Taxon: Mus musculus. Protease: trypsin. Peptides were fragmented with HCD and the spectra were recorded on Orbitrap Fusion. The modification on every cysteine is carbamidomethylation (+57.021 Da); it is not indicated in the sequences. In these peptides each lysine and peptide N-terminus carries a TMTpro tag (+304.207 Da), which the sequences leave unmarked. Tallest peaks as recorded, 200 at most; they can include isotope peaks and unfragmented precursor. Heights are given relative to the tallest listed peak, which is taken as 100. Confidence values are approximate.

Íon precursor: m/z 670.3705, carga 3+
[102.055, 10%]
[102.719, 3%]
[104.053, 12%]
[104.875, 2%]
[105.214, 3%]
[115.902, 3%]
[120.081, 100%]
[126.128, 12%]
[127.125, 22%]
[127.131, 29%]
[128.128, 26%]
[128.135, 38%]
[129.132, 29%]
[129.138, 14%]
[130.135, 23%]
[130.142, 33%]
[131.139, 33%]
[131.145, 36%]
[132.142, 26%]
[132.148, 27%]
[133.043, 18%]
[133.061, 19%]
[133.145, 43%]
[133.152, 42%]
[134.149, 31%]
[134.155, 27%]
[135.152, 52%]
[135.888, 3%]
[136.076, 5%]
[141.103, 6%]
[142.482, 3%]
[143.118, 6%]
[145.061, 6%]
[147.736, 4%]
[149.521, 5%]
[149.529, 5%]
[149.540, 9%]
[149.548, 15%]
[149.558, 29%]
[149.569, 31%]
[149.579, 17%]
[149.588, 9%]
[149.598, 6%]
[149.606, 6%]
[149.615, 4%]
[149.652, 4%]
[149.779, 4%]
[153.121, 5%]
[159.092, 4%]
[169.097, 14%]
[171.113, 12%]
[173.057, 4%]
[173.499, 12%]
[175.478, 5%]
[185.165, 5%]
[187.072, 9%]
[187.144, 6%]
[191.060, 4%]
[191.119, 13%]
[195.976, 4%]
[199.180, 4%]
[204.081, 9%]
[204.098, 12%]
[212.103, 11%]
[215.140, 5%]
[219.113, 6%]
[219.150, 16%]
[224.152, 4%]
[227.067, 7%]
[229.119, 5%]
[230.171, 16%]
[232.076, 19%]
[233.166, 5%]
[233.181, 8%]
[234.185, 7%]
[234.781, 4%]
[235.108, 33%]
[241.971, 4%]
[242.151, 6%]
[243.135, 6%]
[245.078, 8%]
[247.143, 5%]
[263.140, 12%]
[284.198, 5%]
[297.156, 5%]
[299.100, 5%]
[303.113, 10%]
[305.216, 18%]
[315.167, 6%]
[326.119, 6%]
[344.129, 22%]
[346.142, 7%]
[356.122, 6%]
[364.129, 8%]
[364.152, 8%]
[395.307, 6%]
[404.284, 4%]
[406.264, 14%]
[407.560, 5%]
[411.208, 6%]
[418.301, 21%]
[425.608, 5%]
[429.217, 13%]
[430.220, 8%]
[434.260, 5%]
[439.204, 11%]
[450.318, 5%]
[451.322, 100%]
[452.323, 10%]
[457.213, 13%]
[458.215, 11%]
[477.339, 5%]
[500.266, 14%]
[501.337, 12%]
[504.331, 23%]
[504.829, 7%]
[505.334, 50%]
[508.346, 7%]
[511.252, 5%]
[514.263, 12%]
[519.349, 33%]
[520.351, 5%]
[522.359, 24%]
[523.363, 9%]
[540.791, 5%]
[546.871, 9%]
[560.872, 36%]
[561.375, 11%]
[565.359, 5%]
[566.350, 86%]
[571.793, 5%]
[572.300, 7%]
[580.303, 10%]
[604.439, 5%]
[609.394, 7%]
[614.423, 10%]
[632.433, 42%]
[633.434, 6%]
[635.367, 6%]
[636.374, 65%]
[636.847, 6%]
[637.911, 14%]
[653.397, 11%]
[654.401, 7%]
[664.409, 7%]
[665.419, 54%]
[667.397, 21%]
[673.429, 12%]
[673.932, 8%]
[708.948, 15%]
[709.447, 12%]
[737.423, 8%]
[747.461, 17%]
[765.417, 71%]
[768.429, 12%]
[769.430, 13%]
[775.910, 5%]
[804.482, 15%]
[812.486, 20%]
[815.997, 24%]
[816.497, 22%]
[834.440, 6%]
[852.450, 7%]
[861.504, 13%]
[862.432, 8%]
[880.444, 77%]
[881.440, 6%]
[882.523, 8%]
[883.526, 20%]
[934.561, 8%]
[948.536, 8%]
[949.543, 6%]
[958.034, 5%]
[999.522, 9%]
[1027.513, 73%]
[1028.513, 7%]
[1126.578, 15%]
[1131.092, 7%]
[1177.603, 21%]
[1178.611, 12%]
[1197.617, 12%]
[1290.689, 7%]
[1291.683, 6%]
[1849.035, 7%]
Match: TVMEN[+0.9840]FVAFVDK
Posterior probability: 99%
Modified residues: deamidation on N5; Elemental formula: C80[13C]14H147N15[15N]4O26S; Error: +3.0 ppm; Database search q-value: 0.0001; Protein: Albumin (ALB, P02769); Residues: 569-580; Species: Bos taurus; Precursor neutral mass: 2008.090 Da; Order not fixed by the main ion series: none
Peak assignments: 102.055 (immonium E) | 104.053 (immonium M) | 120.081 (immonium F) | 126.128 (reporter ion) | 127.125 (reporter ion) | 127.131 (reporter ion) | 128.128 (reporter ion) | 128.135 (reporter ion) | 129.132 (reporter ion) | 129.138 (reporter ion) | 130.135 (reporter ion) | 130.142 (reporter ion) | 131.139 (reporter ion) | 131.145 (reporter ion) | 132.142 (reporter ion) | 132.148 (reporter ion) | 133.145 (reporter ion) | 133.152 (reporter ion) | 134.149 (reporter ion) | 134.155 (reporter ion) | 135.152 (reporter ion) | 143.118 (internal VA-CO) | 171.113 (internal VA) | 191.119 (internal AF-CO) | 219.113 (internal AF) | 219.150 (internal FV-CO) | 227.067 (internal EN[+0.9840]-H2O) | 245.078 (internal EN[+0.9840]) | 247.143 (internal FV) | 305.216 (intact tag) | 406.264 (b1) | 451.322 (y1) | 452.323 (y1 isotope) | 477.339 (a2) | 505.334 (b2) | 566.350 (y2) | 636.374 (b3) | 665.419 (y3) | 737.423 (a4) | 765.417 (b4) | 812.486 (y4) | 852.450 (a5) | 862.432 (b5-H2O) | 880.444 (b5) | 881.440 (b5 isotope) | 883.526 (y5) | 999.522 (a6) | 1027.513 (b6) | 1028.513 (b6 isotope) | 1126.578 (b7) | 1197.617 (b8)